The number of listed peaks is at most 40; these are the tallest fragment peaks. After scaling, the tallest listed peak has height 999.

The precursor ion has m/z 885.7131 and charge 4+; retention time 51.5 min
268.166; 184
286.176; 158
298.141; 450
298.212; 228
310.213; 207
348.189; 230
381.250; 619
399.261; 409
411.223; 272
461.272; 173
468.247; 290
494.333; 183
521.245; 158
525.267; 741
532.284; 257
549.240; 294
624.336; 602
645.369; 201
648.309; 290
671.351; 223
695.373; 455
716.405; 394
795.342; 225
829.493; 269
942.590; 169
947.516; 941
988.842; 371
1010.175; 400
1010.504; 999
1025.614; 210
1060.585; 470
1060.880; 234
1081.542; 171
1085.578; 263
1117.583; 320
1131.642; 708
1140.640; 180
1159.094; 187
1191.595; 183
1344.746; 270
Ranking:
1. ALITLPENAHVM[Oxidation]PPLVIEDEHDM[Oxidation]LLAITQAGR, 50%
2. ALITLPENSHVMPPLVIEDEHDM[Oxidation]LLAITQAGR, 40%
Precursor neutral mass: 3538.823 Da
Identified fragments for the first candidate: 268.166 -> internal AIT-18, 286.176 -> internal AIT, 298.212 -> b3, 310.213 -> internal PLV, 381.250 -> b4-18, 399.261 -> b4, 494.333 -> b5-18, 532.284 -> y5, 549.240 -> internal PENAH, 645.369 -> y6, 648.309 -> internal PENAHV, 671.351 -> y12(2+), 716.405 -> y7, 829.493 -> y8, 942.590 -> y9, 1010.175 -> y27(3+), 1010.504 -> y27(3+) iso1, 1025.614 -> y10-64, 1060.585 -> b10, 1081.542 -> y29(3+), 1085.578 -> y20-64(2+), 1117.583 -> y20(2+), 1140.640 -> y11-64

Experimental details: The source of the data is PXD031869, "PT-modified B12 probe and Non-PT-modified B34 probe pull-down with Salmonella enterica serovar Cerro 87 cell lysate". organism=Salmonella enterica subsp. enterica serovar Cerro. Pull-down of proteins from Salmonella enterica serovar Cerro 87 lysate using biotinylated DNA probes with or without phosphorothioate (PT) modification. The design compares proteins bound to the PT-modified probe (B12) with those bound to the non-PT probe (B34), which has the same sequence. The protein sample was treated with trypsin for digestion. Measurements were performed with Q Exactive as the instrument.